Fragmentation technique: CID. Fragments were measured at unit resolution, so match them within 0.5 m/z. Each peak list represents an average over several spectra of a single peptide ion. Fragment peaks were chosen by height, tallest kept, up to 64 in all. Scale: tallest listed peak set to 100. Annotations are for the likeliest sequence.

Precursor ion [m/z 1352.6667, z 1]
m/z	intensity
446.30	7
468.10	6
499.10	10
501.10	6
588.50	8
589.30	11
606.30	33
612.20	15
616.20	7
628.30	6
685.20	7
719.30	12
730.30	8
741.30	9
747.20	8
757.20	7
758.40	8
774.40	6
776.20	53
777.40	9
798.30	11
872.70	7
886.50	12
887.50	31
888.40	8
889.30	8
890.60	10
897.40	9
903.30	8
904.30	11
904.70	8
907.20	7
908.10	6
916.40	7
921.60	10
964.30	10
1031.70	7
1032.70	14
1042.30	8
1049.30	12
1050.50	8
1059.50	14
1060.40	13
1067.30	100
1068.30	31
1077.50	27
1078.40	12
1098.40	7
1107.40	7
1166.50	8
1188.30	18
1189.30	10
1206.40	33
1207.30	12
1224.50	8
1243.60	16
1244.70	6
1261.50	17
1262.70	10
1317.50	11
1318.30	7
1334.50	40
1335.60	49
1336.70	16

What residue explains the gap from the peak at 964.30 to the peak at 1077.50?
With a residue mass of 113.08, leucine or isoleucine (L/I) matches the gap of 113.20.

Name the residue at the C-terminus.
K, that is, lysine.

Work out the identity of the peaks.
776.20: y7, 904.30: y8 +Q, 1067.30: y9 +Y, 1166.50: y10 +V, 964.30: b8, 1077.50: b9 +L, 1206.40: b10 +E, 758.40: y7-H2O, 887.50: y8-NH3, 616.20: b5-H2O, 1059.50: b9-H2O, 1188.30: b10-H2O, 606.30: y5 or a5, 719.30: y6 or a6, 1049.30: y9-H2O or a9, 1334.50: prec-H2O, 1335.60: prec-NH3, 888.40: y8-NH3 13C, 1068.30: y9 13C, 1078.40: b9 13C, 1189.30: b10-H2O 13C, 1207.30: b10 13C

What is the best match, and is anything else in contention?
WVYQGLC[+57.0215]GLEK
Confidence: 99%

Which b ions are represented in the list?
b8, b9 and b10.

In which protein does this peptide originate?
Anaerobic glycerol-3-phosphate dehydrogenase subunit A (glpA, P0A9C0), residues 526 to 536.

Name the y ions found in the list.
y7, y8, y9 and y10.